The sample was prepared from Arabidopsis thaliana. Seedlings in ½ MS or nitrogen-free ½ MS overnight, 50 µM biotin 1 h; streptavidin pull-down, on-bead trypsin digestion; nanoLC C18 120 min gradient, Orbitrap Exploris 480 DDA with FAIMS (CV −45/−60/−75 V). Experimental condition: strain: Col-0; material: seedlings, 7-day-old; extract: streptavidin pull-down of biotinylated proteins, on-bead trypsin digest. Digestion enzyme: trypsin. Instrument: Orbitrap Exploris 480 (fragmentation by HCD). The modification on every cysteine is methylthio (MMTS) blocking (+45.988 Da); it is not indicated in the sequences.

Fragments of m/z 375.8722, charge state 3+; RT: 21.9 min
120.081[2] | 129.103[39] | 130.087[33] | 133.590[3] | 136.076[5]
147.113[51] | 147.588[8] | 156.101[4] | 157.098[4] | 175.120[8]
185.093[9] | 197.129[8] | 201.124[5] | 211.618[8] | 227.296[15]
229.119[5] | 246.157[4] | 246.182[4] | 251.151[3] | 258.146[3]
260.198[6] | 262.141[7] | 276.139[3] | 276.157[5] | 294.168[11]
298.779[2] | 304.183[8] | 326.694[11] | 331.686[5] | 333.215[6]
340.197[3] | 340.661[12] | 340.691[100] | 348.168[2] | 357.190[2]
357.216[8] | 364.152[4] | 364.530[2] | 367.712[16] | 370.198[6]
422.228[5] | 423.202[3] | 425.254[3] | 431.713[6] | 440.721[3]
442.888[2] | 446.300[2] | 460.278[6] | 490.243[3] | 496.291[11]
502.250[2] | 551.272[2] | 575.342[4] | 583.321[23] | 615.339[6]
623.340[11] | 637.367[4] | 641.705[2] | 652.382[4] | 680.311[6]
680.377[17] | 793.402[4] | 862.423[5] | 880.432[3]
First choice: RHQEELSVK, 99%
PTMs: none
Calculated monoisotopic mass: 1124.5938 Da
Explained intensity: 39%
Bond coverage: 7 of 8
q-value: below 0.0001
Peak labels:
| m/z | ion |
|---|---|
| 129.10 | y1-H2O |
| 130.09 | y1-NH3 |
| 147.11 | y1 |
| 147.59 | b2 2+ |
| 211.62 | b3 2+ |
| 246.18 | y2 |
| 276.14 | b4 2+ |
| 276.16 | b2-H2O |
| 294.17 | b2 |
| 333.22 | y3 |
| 340.66 | b5 2+ |
| 370.20 | p-NH3 3+ |
| 422.23 | b3 |
| 431.71 | b7-H2O 2+ |
| 440.72 | b7 2+ |
| 446.30 | y4 |
| 551.27 | b4 |
| 575.34 | y5 |
| 680.31 | b5 |
| 793.40 | b6 |
| 862.42 | b7-H2O |
| 880.43 | b7 |